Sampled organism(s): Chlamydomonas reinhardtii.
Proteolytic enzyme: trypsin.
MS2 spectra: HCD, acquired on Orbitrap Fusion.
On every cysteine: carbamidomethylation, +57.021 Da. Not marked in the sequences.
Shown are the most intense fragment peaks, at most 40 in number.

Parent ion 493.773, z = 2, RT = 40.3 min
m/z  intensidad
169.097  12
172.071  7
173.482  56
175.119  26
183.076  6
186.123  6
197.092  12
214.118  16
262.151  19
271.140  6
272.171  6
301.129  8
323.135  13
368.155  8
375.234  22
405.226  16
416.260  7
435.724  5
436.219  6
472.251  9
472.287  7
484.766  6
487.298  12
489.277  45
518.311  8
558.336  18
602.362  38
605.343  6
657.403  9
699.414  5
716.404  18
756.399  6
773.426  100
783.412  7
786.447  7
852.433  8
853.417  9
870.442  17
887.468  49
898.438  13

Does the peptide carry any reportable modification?
No, nothing to report.

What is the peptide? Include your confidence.
#1 VNGNLNLSR - 0.99

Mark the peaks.
y7 773.426
y8 887.468
y4 489.277
y5 602.362
y1 175.119
y3 375.234
y2 262.151
y6 716.404
y8-NH3 870.442
b2 214.118
b2-NH3 197.092
y4-NH3 472.251
b4-NH3 368.155
internal-NG 172.071
y7-NH3 756.399
b3 271.140
a2 186.123
precursor-H2O++ 484.766
y8-NH3++ 435.724

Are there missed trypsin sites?
No missed cleavages.

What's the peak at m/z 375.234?
At m/z 375.234 the ion is y3, which denotes the last 3 residues (LSR), charge 1+.

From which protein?
protein-serine/threonine phosphatase (CHLRE_09g410600v5, A8J4N7), residues 245 to 253.

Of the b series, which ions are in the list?
b2 and b3.